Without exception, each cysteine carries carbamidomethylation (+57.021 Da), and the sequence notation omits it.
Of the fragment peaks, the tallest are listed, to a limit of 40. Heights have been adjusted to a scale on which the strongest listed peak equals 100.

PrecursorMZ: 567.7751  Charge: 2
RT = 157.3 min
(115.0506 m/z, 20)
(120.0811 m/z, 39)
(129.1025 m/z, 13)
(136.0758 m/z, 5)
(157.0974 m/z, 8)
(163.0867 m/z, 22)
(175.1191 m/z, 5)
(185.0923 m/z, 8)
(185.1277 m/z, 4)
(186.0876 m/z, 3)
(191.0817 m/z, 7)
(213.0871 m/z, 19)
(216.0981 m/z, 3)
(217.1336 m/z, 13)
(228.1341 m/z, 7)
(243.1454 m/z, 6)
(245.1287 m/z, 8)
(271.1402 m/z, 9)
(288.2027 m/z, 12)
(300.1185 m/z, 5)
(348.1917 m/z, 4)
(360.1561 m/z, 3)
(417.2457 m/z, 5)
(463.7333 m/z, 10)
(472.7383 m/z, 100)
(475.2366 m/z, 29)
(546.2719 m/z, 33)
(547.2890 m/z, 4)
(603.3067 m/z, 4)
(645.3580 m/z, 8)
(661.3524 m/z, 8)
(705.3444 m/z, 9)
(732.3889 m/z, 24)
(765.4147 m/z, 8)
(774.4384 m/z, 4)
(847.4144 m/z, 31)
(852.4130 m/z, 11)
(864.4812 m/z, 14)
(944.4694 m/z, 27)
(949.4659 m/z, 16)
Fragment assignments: y8^2 (472.7383), imm(F) (120.0811), y7 (847.4144), y8 (944.4694), y6 (732.3889), a1 (163.0867), int PD (213.0871), y2 (288.2027), y8-18^2 (463.7333), y5 (645.3580), int PD-28 (185.0923), b1 (191.0817), y1 (175.1191), int PDS (300.1185), y3 (417.2457)
Sequence: (carb)-FPDSVEELR (99%)
Modifications: carbamylation on the N-terminus
Monoisotopic mass: 1133.5353 Da
Mass error: +0.3 ppm
Explained intensity: 57%
Backbone bonds with an ion: 7 of 8
Protein match: Mitochondrial import receptor subunit TOM34 (TOMM34, Q15785)
Protein's organism: Homo sapiens
Precursor neutral mass: 1133.536 Da
Order taken from the database: V5-E6

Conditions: Taxonomy: Homo sapiens. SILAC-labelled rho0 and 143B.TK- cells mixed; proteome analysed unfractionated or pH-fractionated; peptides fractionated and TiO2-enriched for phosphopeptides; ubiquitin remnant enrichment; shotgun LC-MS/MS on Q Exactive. Experimental condition: material: cells; strain: 143B.TK- and its rho0 derivative (mixed); method: SILAC labelling, Q Exactive; silac mix: rho0 cells versus parental 143B.TK- cells. Proteins were subjected to digestion with trypsin. For these spectra the fragmentation method was HCD.